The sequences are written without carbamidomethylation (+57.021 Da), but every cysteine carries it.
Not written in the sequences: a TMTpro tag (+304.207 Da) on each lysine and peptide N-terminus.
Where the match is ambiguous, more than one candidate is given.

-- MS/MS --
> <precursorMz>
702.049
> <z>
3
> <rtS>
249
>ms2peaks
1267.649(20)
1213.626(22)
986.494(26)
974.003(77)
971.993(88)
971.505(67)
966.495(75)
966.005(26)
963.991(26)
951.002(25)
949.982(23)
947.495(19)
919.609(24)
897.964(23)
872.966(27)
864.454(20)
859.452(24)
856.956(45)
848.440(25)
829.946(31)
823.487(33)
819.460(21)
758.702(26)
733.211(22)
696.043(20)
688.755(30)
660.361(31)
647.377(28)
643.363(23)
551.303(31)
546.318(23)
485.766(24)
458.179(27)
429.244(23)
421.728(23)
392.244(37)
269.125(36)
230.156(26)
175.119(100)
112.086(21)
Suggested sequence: SPGNLTEREELAGSLAR, high
Modified residues: only the fixed ones
Chemical formula: C82[13C]7H151N25[15N]2O31
Theoretical neutral mass: 2103.1245 Da
Explained intensity: 37%
Backbone bonds with an ion: 6 of 16
Protein match: Sharpin (SHARPIN, Q9H0F6)
Residues: 165-181
Species: Homo sapiens
Residues the ladder does not order: P2-G3, L5-E7, R8-G13, S14-A16
What each peak is: {"y1": 175.119, "y10++": 551.303, "y16++": 856.956, "b1": 392.244, "b3": 546.318, "b4": 660.361, "b13++": 829.946, "y4-NH3": 429.244, "y11-NH3": 1213.626, "y16-NH3++": 848.440, "b7-NH3": 986.494, "b14-H2O++": 864.454, "parent-H2O+++": 696.043, "int PGN": 269.125, "R-NH3 immonium": 112.086}

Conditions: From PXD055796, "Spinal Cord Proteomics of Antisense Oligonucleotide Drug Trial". This one is from Homo sapiens. Enzyme used for proteolysis: trypsin. Instrument used: Orbitrap Astral. Fragmentation used: HCD.